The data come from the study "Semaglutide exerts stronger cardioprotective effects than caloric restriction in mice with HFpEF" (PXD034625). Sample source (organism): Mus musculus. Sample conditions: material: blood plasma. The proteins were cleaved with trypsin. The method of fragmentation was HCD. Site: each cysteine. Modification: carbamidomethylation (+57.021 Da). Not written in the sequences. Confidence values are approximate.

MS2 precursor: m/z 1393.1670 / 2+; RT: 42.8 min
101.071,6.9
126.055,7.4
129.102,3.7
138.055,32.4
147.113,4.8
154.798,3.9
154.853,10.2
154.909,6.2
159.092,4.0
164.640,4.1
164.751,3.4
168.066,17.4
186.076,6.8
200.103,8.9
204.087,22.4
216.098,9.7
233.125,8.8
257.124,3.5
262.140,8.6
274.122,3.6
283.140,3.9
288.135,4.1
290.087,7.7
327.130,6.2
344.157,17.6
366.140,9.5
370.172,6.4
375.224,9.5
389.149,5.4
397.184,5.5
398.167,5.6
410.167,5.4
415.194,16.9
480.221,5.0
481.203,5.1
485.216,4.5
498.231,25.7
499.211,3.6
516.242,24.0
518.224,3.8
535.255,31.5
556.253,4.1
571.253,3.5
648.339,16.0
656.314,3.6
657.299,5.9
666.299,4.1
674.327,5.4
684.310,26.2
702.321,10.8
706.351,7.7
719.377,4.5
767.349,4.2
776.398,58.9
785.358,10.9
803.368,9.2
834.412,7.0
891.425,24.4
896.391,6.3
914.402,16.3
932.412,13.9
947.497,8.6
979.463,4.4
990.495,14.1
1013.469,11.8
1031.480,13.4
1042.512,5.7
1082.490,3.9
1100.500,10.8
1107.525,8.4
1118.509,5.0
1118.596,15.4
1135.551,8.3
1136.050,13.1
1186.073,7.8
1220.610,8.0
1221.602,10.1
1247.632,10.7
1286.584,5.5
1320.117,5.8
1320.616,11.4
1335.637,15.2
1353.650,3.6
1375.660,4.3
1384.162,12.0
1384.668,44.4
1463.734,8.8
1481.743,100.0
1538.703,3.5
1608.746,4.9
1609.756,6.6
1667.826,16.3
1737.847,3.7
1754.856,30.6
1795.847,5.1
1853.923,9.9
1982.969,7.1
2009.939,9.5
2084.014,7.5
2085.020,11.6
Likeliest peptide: SGAQATWTEVSWPHEKVDGALCLDK [confident]
Theoretical neutral mass: 2784.3177 Da | Matched intensity: 71% | Backbone bonds with an ion: 21 of 24 | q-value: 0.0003 | Source protein: Hemopexin (Hpx, Q91X72) | Taxon: Mus musculus | Neutral mass: 2784.319 Da | Order not fixed by the main ion series: S1-A3, P13-H14
Peak labels: immonium Q = 101.071, y1-H2O = 129.102, y1 = 147.113, immonium W = 159.092, int. AQ = 200.103, b3 = 216.098, int. GAQ = 257.124, y2 = 262.140, int. LC = 274.122, int. TW = 288.135, b4-NH3 = 327.130, b4 = 344.157, y3 = 375.224, int. CLD = 389.149, b5-H2O = 397.184, b5-NH3 = 398.167, b5 = 415.194, b6-H2O = 498.231, b6-NH3 = 499.211, b6 = 516.242, y4-NH3 = 518.224, y4 = 535.255, y5 = 648.339, a7 = 674.327, b7-H2O = 684.310, b7 = 702.321, int. PHEKVD = 706.351, y6 = 719.377, y7 = 776.398, b8-H2O = 785.358, b8 = 803.368, y14 2+ = 834.412, y8 = 891.425, b9-H2O = 914.402, b9 = 932.412, y9 = 990.495, b10-H2O = 1013.469, b10 = 1031.480, y18 2+ = 1042.512, b11-H2O = 1100.500, b11 = 1118.509, y10 = 1118.596, y19 2+ = 1135.551, y19 2+ isotope = 1136.050, y20 2+ = 1186.073, y21 2+ = 1221.602, y11 = 1247.632, b12-H2O = 1286.584, b24 2+ = 1320.117, b24 2+ isotope = 1320.616, p-H2O 2+ = 1384.162, y13-H2O = 1463.734, y13 = 1481.743, b14 = 1538.703, y14 = 1667.826, y15 = 1754.856, b16 = 1795.847, y16 = 1853.923, y17 = 1982.969, b18 = 2009.939, y18 = 2084.014, y18 isotope = 2085.020